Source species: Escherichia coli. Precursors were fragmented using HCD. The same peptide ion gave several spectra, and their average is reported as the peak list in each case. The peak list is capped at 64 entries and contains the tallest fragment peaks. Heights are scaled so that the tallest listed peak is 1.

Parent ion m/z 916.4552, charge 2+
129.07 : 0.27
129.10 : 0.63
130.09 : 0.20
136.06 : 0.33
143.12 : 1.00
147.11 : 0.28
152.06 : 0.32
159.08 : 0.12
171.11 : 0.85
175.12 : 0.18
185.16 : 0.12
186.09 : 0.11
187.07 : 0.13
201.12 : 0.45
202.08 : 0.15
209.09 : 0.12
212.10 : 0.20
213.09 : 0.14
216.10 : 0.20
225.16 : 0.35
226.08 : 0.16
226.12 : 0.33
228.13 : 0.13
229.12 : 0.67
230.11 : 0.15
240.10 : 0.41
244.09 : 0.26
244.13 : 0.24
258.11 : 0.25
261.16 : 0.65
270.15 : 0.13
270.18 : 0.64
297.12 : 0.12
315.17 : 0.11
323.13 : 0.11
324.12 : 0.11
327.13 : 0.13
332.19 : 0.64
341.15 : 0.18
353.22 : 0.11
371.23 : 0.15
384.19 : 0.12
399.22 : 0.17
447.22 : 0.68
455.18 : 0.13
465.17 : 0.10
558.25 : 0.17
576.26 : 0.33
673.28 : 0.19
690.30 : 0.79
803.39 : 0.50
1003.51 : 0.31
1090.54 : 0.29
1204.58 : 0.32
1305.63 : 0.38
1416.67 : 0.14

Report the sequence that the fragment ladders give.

A neutral mass of 1830.896 Da follows from the precursor at m/z 916.4552 with charge 2+.

From the C-terminus, the y series, with water plus one proton (19.018) as its origin:
y1 147.11: +128.09 = K
y2 261.16: +114.05 = N
y3 332.19: +71.03 = A
y4 447.22: +115.03 = a mass that would fit D
y5 576.26: +129.04 = E
y6 690.30: +114.04 = N
y7 803.39: +113.09 = L/I
y9 1003.51: +200.12 = maybe L/I + S, or T + V; order not shown
y10 1090.54: +87.03 = S
y11 1204.58: +114.04 = N
y12 1305.63: +101.05 = T
The gap from the last y ion to the whole peptide (MH+) is 526.27, which corresponds to an unassigned stretch

b ladder from the N-terminus, baseline proton = 1.007:
b2 171.11: +170.10 = maybe A + V, or G + L/I; order not shown
b3 270.18: +99.07 = V
b4 399.22: +129.04 = E

The complement of y 1305.63 lies 128.06 from b 399.22: Q

Result: [170.10]VEQTNS[200.12]LNE[115.03]ANK, incomplete where a mass is shown. Any L could be I.

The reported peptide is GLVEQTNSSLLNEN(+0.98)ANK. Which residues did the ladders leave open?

170.10 = GL (calculated 170.106)
200.12 = SL (calculated 200.116)
115.03 = N(+0.98) (calculated 115.027)
Its calculated mass is 1830.896 Da, and the precursor gives 1830.896.

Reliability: 99%
Ion assignments:
129.10  y1-H2O
130.09  y1-NH3
143.12  a2
147.11  y1
159.08  N(+0.98)A-CO internal
171.11  b2
186.09  AN internal
187.07  N(+0.98)A internal
201.12  SL internal
202.08  NS internal
212.10  QT-H2O internal
216.10  TN internal
226.08  NE-H2O internal
228.13  LN internal
229.12  VE internal
230.11  QT internal
240.10  EQ-H2O internal
244.09  NE internal
244.13  y2-NH3
258.11  EQ internal
261.16  y2
270.18  b3
315.17  y3-NH3
332.19  y3
371.23  a4
399.22  b4
447.22  y4
558.25  y5-H2O
576.26  y5
673.28  y6-NH3
690.30  y6
803.39  y7
1003.51  y9
1090.54  y10
1204.58  y11
1305.63  y12
1416.67  y13-NH3